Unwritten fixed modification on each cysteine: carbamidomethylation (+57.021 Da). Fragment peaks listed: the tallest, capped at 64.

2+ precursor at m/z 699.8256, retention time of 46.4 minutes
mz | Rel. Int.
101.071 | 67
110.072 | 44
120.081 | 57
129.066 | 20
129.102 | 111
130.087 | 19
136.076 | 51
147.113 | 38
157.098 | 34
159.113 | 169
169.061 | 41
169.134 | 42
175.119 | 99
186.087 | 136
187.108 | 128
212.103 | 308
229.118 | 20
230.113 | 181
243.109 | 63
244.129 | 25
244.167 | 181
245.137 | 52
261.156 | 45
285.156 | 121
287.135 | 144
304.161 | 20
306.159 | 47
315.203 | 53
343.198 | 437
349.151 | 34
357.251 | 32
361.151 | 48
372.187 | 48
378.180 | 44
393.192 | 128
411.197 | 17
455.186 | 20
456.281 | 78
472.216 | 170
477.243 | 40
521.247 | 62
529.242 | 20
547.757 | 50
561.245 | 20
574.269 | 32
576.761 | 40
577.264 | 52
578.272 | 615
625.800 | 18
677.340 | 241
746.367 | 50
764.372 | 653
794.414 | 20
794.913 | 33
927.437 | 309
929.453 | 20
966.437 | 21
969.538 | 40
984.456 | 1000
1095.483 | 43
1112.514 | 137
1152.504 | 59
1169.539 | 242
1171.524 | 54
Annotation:
ion	m/z
y1 +R	175.119
y2 +M	306.159
y3 +S	393.192
y4 +Q	521.247
y5 +G	578.272
y6 +V	677.340
y7 +S	764.372
y8 +Y	927.437
y9 +G	984.456
y10 +Q	1112.514
y11 +G	1169.539
b2 +(carb)-SV	230.113
b3 +G	287.135
b5 +QG	472.216
y5-NH3	561.245
y7-H2O	746.367
y9-H2O	966.437
y10-NH3	1095.483
y10-H2O^2	547.757
y11-NH3	1152.504
y11-NH3^2	576.761
y12-H2O^2	625.800
b2-H2O	212.103
b5-NH3	455.186
internal VG-CO	129.102
internal VG	157.098
internal SV-CO	159.113
internal GQ	186.087
internal SV	187.108
internal GQG	243.109
internal SVG	244.129
internal VGQ	285.156
internal QGY	349.151
internal SVGQ	372.187
imm. Q	101.071
imm. Y	136.076
y11-NH3^2 iso1	577.264
Matches:
1. (carb)-SVGQGYSVGQSMR (0.99)
Modifications: carbamylation on the N-terminus; Elemental formula: C56H91N19O21S; Calculated monoisotopic mass: 1397.6358 Da; Backbone bonds with an ion: 11 of 12; Protein: Activity-dependent neuroprotector homeobox protein (ADNP, Q9H2P0); Species: Homo sapiens; Precursor neutral mass: 1397.637 Da; Residues whose order the peaks leave open: S1-V2

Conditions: The analysed material came from Homo sapiens. Conditions of this sample: strain: U2OS; treatment: hydroxyurea; time: 24 h; extract: His10-SUMO-2 conjugate purification (denaturing). The proteins underwent trypsin digestion. Note that fragmentation was by HCD.